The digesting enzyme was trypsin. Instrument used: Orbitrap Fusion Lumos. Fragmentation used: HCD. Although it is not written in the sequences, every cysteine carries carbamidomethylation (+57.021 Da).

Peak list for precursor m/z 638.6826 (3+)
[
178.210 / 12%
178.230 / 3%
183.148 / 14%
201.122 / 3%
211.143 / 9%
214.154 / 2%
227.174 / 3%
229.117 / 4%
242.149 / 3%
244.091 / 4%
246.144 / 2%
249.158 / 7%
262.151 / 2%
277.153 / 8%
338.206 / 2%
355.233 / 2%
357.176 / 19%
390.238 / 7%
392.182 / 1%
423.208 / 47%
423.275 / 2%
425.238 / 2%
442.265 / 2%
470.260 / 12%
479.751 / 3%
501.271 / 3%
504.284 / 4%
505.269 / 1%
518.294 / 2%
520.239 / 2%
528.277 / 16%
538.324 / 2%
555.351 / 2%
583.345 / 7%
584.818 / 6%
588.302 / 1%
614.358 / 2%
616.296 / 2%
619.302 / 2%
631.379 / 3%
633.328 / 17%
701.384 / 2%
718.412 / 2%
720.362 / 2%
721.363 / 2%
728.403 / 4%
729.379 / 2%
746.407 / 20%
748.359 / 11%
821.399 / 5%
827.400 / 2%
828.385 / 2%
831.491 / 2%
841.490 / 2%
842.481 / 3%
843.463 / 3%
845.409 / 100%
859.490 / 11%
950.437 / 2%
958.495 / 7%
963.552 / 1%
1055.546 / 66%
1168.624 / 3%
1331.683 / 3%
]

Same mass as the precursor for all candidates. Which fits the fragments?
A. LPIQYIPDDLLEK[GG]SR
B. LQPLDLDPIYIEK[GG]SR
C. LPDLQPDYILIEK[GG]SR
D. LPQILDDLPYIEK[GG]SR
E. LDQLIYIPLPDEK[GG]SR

Select E (LDQLIYIPLPDEK[GG]SR).

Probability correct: 99%
Peak assignments: 845.409 y6+, 1055.546 y8+, 423.208 y6++, 746.407 b6+, 357.176 b3+, 633.328 y4+, 528.277 y8++, 183.148 internal-IP-CO, 470.260 b4+, 859.490 b7+, 748.359 y5+, 211.143 internal-IP, 277.153 internal-IY, 249.158 internal-IY-CO, 958.495 y7+, 583.345 b5+, 390.238 internal-LIY, 584.818 y9++, 229.117 b2+, 244.091 internal-DQ, 728.403 b6-H2O+, 504.284 y3+, 1331.683 y10+, 227.174 internal-LI, 201.122 a2+, 479.751 y7++, 1168.624 y9+, 242.149 internal-QL, 843.463 y13++, 518.294 internal-QLIY, 827.400 y6-H2O+, 555.351 a5+, 828.385 y6-NH3+, 718.412 a6+, 214.154 internal-QL-CO, 355.233 internal-QLI, 729.379 b6-NH3+, 262.151 y2+, 442.265 a4+, 831.491 a7+